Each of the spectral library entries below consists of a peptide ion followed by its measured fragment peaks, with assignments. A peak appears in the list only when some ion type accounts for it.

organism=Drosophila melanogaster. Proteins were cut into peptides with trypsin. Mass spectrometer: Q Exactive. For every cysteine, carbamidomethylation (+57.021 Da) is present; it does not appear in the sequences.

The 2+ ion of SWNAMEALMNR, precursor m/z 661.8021
159.092 68 [immonium W]
175.119 180 [y1+]
186.088 69 [int(NA)]
246.123 597 [a2+]
274.118 478 [b2+]
289.160 66 [y2+]
388.162 111 [b3+]
420.202 96 [y3+]
459.198 206 [b4+]
533.286 252 [y4+]
604.322 463 [y5+]
733.366 660 [y6+]
864.405 975 [y7+]
935.444 685 [y8+]
1049.478 999 [y9+]
P(correct): 99%

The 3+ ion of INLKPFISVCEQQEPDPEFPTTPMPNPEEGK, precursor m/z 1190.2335
129.102 163 [y1-H2O+]
199.107 78 [int(PT)]
204.134 95 [y2+]
213.086 41 [int(PD)]
227.102 187 [int(EP)]
228.134 195 [b2+]
242.186 43 [int(LK)]
245.128 75 [int(PF)]
341.217 94 [b3+]
358.210 45 [int(PFI)]
374.172 182 [int(PEF)]
418.139 65 [int(CEQ)]
439.182 111 [int(EPDP)]
541.256 49 [y5-H2O+]
559.269 308 [y5+]
586.247 121 [int(PDPEF)]
673.314 40 [y6+]
770.366 611 [y7+]
826.516 174 [b7+]
843.916 40 [b14++]
913.551 42 [b8+]
998.458 755 [y9+]
1012.614 132 [b9+]
1099.497 80 [y10+]
1297.609 999 [y12+]
1444.658 487 [y13+]
1670.780 471 [y15+]
P(correct): 99%